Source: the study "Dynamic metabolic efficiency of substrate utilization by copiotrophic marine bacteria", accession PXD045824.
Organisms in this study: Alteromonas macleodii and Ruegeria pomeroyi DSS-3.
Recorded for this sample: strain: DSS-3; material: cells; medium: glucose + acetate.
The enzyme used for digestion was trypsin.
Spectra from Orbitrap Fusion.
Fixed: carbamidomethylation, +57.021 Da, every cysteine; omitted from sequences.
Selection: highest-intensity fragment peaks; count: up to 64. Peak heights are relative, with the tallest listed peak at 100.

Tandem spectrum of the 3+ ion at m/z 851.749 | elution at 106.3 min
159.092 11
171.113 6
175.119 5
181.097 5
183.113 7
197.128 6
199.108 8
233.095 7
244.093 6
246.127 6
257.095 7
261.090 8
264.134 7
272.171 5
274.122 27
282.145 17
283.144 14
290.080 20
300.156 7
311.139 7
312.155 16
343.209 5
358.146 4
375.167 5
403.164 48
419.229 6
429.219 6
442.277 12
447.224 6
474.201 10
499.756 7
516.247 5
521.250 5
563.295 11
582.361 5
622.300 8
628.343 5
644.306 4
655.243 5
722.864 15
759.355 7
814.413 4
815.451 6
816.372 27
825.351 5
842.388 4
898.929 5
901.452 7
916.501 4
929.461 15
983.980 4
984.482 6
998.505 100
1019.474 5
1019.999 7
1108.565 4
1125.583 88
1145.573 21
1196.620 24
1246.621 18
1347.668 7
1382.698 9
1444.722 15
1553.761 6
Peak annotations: 1125.583: y10, 403.164: b3, 816.372: y7, 274.122: b2, 1196.620: y11, 290.080: CE internal, 929.461: y8, 159.092: imm W, 563.295: y10²⁺, 474.201: CEIA internal, 1382.698: y12, 622.300: y5, 233.095: TM internal, 759.355: y6, 171.113: GI internal, 246.127: a2, 984.482: y18²⁺ iso1, 244.093: NE internal, 1553.761: y14, 197.128: PV internal, 516.247: b4, 898.929: y16²⁺, 521.250: y4, 175.119: y1, 375.167: a3, 644.306: b6, 1108.565: y10-NH3, 983.980: y18²⁺
Top hit: ICEIAGINEGNWAPVIGHTMQSR
Assignment confidence: confident, 99%
Modified residues: only the fixed ones
Theoretical neutral mass: 2552.2264 Da
Share of listed intensity explained: 50%
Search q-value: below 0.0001
Source protein: Sulfur oxidation F protein (soxF, Q5LUQ2)
Observed mass: 2552.225 Da
Order taken from the database: I1-C2, N8-E9, G10-N11, P14-V15, M20-S22